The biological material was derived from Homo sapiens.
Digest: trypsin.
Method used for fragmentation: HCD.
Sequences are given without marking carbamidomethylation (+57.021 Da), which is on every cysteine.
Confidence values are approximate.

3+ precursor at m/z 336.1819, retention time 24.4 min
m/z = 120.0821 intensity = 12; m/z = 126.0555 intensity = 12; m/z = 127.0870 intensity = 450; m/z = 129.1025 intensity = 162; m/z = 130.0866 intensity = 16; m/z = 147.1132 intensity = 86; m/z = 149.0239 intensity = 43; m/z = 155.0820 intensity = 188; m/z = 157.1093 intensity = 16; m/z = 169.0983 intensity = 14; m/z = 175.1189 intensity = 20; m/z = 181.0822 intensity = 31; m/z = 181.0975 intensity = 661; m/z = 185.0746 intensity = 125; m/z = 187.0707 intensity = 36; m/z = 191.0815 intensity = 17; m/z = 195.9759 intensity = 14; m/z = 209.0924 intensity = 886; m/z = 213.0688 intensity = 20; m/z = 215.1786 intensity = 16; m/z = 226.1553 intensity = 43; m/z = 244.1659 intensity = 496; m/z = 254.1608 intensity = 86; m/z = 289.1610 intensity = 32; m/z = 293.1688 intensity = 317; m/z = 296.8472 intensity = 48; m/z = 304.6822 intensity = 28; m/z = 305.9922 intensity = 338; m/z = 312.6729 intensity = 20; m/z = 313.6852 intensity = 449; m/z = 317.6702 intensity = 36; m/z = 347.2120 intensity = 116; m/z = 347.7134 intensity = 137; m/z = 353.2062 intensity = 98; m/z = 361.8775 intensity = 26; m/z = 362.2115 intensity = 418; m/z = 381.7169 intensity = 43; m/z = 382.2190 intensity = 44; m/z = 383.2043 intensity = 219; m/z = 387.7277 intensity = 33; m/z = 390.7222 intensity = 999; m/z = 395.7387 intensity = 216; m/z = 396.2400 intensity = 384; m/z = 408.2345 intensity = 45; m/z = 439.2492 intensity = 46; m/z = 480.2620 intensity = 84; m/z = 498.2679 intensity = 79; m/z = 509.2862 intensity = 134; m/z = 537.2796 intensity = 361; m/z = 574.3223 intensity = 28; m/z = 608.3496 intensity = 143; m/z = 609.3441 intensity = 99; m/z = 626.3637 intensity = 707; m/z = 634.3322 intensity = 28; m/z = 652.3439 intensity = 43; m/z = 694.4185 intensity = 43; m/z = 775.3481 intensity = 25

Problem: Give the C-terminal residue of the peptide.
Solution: Lysine [K].

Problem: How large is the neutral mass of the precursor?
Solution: 1005.524 Da, i.e. (m/z − 1.00728) × 3.

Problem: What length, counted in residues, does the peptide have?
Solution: 9 amino acid residues.

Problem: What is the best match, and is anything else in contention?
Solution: EPGPPREPK, probability 99%

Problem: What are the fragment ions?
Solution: {"127.0870": "PG-CO internal", "129.1025": "y1-H2O", "130.0866": "y1-NH3", "147.1132": "y1", "155.0820": "PG internal", "209.0924": "b2-H2O", "226.1553": "y2-H2O", "244.1659": "y2", "254.1608": "PR internal", "293.1688": "y8+++", "304.6822": "y5-H2O++", "313.6852": "y5++", "317.6702": "b6++", "353.2062": "y6-H2O++", "362.2115": "y6++", "381.7169": "y7-H2O++", "383.2043": "PRE internal", "390.7222": "y7++", "408.2345": "GPPR internal", "439.2492": "y8++", "608.3496": "y5-H2O", "626.3637": "y5", "634.3322": "b6"}